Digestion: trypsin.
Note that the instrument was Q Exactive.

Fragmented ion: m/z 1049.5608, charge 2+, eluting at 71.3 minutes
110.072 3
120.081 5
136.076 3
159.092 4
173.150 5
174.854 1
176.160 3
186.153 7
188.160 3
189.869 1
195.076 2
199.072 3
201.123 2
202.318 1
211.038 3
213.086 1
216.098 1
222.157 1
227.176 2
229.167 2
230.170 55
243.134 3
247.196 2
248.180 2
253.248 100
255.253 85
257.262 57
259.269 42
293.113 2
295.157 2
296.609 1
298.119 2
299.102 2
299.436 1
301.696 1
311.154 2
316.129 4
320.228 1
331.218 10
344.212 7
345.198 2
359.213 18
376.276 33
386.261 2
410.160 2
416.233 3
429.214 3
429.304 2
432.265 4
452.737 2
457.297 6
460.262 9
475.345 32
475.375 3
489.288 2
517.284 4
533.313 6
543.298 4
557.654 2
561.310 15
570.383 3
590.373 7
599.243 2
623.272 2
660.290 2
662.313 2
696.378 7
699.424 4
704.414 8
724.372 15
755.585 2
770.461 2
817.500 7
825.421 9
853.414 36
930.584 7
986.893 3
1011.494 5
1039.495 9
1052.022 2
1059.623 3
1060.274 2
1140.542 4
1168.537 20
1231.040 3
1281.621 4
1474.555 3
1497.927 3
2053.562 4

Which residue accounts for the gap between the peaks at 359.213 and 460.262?
Gap 101.049: threonine (T), residue mass 101.048.

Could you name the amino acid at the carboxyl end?
Lysine, K.

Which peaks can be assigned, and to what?
y1	376.276
y2	475.345
y3	590.373
y4	704.414
y5	817.500
y6	930.584
y7	1059.623
b1	359.213
b2	460.262
b3	561.310
b4	724.372
b5	853.414
b6	1039.495
b7	1168.537
b8	1281.621
b3-H2O	543.298
a1	331.218
a2	432.265
a3	533.313
a4	696.378
a5	825.421
a6	1011.494
a7	1140.542
internal-WEL	429.214
imm Y	136.076
imm W	159.092
tag ion	230.170

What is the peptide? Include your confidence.
#1 (+229.16)-ETTYEWELLNDVK(+229.16) (confidence 99%)

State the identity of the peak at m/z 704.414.
m/z 704.414: y4, the last 4 residues (NDVK), charge 1+.